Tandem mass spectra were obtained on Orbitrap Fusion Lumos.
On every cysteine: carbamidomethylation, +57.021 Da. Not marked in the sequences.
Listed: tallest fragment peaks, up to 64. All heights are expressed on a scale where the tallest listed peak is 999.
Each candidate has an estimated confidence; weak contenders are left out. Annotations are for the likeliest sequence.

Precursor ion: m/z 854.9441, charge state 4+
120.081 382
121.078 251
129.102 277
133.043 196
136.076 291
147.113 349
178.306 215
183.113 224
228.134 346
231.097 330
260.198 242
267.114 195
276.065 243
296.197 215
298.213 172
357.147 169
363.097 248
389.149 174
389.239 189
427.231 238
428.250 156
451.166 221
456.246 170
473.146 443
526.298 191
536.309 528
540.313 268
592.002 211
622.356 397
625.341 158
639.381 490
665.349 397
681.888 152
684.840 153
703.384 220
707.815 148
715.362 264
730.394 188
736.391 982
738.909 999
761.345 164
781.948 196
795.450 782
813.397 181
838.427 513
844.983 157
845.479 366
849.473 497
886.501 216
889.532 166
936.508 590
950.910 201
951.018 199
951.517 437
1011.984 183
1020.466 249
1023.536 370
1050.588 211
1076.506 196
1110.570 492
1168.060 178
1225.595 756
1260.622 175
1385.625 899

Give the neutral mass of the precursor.
Evaluating 4 × (m/z − 1.00728) gives 3415.747 Da.

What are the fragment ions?
147.11 y1
260.20 y2
389.24 y3
536.31 y4
665.35 y5
736.39 y6
849.47 y7
936.51 y8
1023.54 y9
1110.57 y10
1225.60 y11
1385.63 y12
228.13 b2
427.23 b4
540.31 b5
639.38 b6
703.38 b13++
738.91 b14++
795.45 b15++
844.98 b16++
129.10 y1-H2O
622.36 b6-NH3
730.39 b14-NH3++
886.50 b17-H2O++
951.02 b18-H2O++
951.52 b18-NH3++
231.10 int(TE)
276.07 int(CD)
363.10 int(CDS)
389.15 int(ICD)
120.08 imm. F
133.04 imm. C(cam)

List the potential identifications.
LNAQLVPKPSEVEALVTEICDSSSIAEFELK
P(correct): 99%

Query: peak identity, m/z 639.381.
The ion b6 accounts for m/z 639.381: the first 6 residues (LNAQLV), charge 1+.

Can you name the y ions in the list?
y1, y2, y3, y4, y5, y6, y7, y8, y9, y10, y11 and y12.